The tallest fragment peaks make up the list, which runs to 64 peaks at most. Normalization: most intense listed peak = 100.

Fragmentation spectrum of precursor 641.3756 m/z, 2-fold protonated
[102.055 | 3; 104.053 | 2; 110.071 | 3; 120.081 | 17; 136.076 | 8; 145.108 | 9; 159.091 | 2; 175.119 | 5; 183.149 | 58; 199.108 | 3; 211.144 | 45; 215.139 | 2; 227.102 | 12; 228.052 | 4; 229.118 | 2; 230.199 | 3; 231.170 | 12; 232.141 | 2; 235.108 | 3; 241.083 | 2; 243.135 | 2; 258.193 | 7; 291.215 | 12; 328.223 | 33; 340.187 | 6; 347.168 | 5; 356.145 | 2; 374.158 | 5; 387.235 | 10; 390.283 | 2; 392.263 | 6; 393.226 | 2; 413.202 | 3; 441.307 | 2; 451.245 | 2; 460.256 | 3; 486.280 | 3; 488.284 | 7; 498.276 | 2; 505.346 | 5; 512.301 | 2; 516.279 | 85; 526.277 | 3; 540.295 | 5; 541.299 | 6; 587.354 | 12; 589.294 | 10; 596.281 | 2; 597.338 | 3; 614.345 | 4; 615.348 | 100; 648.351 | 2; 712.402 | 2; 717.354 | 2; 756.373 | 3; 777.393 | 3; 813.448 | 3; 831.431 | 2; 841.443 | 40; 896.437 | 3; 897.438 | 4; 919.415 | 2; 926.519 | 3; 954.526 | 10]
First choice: [iTRAQ4plex]-IEEVPELPLV
How sure: 0.99
Modified residues: an iTRAQ 4-plex tag on the N-terminus
Formula: C57[13C]3H100N11[15N]O18
Calculated monoisotopic mass: 1280.7350 Da
Mass error: +1.3 ppm
Matched intensity: 75%
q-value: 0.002
Source protein: Large ribosomal subunit protein uL4 (Rpl4, Q9D8E6)
Observed mass: 1280.737 Da
Residues whose order the peaks leave open: L9-V10
Ion assignments: 102.055 imm. E | 145.108 tag ion | 183.149 internal-LP-CO | 199.108 internal-PE-CO | 211.144 internal-LP | 215.139 internal-EL-CO | 227.102 internal-PE | 229.118 internal-EV | 230.199 a1 | 231.170 y2 | 243.135 internal-EL | 258.193 b1 | 328.223 y3 | 340.187 internal-PEL | 387.235 b2 | 441.307 y4 | 488.284 a3 | 516.279 b3 | 587.354 a4 | 597.338 b4-H2O | 615.348 b4 | 712.402 b5 | 813.448 a6 | 841.443 b6 | 954.526 b7

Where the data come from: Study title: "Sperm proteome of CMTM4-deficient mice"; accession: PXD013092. The sample was prepared from Mus musculus. Sample details: material: sperm; itraq mix: Cmtm4 knockout and wild type. The protease here was trypsin. MS used: Q Exactive.